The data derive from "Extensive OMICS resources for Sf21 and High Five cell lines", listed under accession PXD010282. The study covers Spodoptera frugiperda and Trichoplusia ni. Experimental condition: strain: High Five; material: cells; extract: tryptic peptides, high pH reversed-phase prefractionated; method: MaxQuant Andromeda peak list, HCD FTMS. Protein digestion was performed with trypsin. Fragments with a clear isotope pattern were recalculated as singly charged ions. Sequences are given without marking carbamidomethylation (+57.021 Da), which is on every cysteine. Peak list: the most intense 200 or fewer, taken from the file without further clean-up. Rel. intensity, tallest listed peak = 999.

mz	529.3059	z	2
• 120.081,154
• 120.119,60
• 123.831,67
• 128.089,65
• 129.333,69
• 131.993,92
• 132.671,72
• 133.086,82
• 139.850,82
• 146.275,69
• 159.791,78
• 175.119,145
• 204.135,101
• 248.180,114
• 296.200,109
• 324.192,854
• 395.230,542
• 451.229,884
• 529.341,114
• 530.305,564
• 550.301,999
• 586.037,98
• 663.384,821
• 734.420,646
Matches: {"[Gln->pyro-Glu]-QLVALVFER": "99%"}
PTMs: cyclisation to pyroglutamate on the N-terminus | Matched intensity: 75% | Backbone bonds with an ion: 5 of 8 | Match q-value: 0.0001 | Neutral mass: 1056.597 Da | Stretches of unproven order: Q1-V3, F7-E8
Peak annotations: immonium F 120.081, y1 175.119, a3 296.200, b3 324.192, b4 395.230, y3 451.229, y4 550.301, y5 663.384, y6 734.420